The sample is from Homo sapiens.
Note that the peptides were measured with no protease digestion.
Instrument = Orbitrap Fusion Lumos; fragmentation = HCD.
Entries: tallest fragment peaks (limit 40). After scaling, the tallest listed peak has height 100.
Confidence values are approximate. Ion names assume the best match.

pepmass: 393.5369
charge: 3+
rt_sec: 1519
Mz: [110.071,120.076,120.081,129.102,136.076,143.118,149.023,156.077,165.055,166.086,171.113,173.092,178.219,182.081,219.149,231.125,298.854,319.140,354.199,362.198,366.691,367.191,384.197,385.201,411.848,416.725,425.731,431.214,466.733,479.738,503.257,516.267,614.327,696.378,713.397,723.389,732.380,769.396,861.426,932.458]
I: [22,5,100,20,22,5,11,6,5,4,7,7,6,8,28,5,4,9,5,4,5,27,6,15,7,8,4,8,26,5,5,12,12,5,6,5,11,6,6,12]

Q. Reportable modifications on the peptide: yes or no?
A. The answer is no.

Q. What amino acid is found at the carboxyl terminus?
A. It is tyrosine (Y).

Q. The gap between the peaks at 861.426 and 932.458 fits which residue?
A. The observed gap, 71.032, agrees with the residue mass of alanine (A), 71.037.

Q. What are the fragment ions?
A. 110.071: immonium H | 120.081: immonium F | 136.076: immonium Y | 143.118: int VA-CO | 171.113: int VA | 182.081: y1 | 219.149: a2 | 319.140: y2 | 366.691: b6^2 | 431.214: y6^2 | 466.733: y7^2 | 516.267: y8^2 | 861.426: y6 | 932.458: y7

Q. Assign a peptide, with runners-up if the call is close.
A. FVAEERKHY (confidence 99%)

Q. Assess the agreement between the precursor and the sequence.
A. The deviation from the calculated m/z of 393.5366 is +0.7 ppm.

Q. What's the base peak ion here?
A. The signal at m/z 120.081 corresponds to immonium F, namely the immonium ion of phenylalanine.

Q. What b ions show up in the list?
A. b6.

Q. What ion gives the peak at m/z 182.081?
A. m/z 182.081 represents y1, namely the last residue (Y), charge 1+.